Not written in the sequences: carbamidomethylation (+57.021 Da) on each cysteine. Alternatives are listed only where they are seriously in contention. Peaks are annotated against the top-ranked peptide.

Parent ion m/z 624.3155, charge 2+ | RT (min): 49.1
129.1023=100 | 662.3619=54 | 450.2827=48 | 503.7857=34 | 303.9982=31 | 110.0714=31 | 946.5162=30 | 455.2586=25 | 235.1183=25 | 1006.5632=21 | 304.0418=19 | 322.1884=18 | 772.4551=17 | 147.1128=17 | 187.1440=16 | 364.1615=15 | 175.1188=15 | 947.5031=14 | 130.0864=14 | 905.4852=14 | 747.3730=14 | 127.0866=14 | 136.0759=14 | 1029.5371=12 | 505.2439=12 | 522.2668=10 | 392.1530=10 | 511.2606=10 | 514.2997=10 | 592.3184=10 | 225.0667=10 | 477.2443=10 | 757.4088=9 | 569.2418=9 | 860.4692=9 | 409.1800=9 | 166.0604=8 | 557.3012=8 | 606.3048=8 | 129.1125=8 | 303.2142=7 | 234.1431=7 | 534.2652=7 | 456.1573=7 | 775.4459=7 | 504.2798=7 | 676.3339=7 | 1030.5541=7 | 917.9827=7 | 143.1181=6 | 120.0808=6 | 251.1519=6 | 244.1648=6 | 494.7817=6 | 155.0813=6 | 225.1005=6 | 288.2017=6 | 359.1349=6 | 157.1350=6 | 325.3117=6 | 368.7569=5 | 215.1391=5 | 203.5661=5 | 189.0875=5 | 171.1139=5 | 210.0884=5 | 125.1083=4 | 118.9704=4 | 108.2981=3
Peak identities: 129.10 y1-H2O, 662.36 y5, 450.28 y3, 946.52 y8, 147.11 y1, 130.09 y1-NH3, 127.09 a2, 522.27 b6-CH4SO, 592.32 parent-CH4SO²⁺, 569.24 b6-NH3, 409.18 b5-CH4SO, 129.11 imm. R, 303.21 y2, 456.16 b5-NH3, 775.45 y6, 120.08 imm. F, 155.08 b2, 359.13 b4
Possible peptides:
- GPM[+15.9949]GNIPDFRK (prob. 0.99)
PTMs: oxidation on M3
Chemical formula: C54H86N16O16S
Calculated monoisotopic mass: 1246.6128 Da
Cleavages seen: 8 of 10
Protein: Type VI secretion protein, VC_A0107 family (HCBAA847_1598, A0AAI8MNF5)
Residues: 126-136
Protein's organism: Helicobacter cinaedi
Precursor neutral mass: 1246.616 Da
Order taken from the database: G1-P2, P7-D8

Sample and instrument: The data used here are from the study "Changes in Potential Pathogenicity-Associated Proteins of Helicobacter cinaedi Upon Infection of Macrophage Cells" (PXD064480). Source species: Helicobacter cinaedi CCUG 18818 = ATCC BAA-847. The sample: strain: ATCC BAA-847. The protein sample was treated with trypsin for digestion. The experiment used Q Exactive HF as its mass spectrometer.